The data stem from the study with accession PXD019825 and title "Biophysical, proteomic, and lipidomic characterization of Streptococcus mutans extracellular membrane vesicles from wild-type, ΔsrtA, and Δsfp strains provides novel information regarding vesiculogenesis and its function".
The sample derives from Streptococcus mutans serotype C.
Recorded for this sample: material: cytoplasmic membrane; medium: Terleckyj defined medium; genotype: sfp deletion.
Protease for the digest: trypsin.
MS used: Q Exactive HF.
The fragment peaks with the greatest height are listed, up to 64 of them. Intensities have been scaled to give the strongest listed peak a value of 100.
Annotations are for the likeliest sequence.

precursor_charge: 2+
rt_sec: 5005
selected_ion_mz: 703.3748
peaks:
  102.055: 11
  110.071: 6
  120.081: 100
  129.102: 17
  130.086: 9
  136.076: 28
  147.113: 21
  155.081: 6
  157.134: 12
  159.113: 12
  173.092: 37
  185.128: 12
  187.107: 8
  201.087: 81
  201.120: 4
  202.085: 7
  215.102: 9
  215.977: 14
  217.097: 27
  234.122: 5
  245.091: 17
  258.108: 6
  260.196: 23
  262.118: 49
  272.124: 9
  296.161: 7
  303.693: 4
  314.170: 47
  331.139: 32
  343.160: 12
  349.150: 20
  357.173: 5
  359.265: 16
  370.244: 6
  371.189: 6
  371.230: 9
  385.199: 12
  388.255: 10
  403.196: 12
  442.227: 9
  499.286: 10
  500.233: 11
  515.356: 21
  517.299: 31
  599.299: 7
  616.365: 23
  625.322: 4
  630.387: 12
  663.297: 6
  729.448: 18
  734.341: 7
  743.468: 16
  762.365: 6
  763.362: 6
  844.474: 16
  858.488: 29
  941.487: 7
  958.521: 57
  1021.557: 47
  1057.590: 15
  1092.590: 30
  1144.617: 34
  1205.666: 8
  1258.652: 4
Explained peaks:
120.081 → imm F
958.521 → y8
262.118 → b2
1144.617 → y10
331.139 → b3-H2O
517.299 → y4
616.365 → y5
260.196 → y2
147.113 → y1
349.150 → b3
729.448 → y6
245.091 → b2-NH3
129.102 → y1-H2O
844.474 → y7
1057.590 → y9
343.160 → NDL internal
159.113 → SV-CO internal
102.055 → imm E
499.286 → y4-H2O
388.255 → y3
371.230 → y3-NH3
130.086 → y1-NH3
442.227 → VNDL internal
187.107 → SV internal
941.487 → y8-NH3
370.244 → y3-H2O
258.108 → EQ internal
371.189 → EQL internal
234.122 → a2
1258.652 → y11
Putative peptide: FNSVNDLVEQLK
Assignment confidence: strong, 90%
Mods: none
Formula: C62H100N16O21
Theoretical neutral mass: 1404.7249 Da
Precursor mass error: +7.2 ppm
Bond coverage: 11 of 11
Protein: Riboflavin biosynthesis protein (IGS65_002560, A0AAX1K3T6)
Organism: Streptococcus mutans
Precursor neutral mass: 1404.735 Da
Stretches of unproven order: none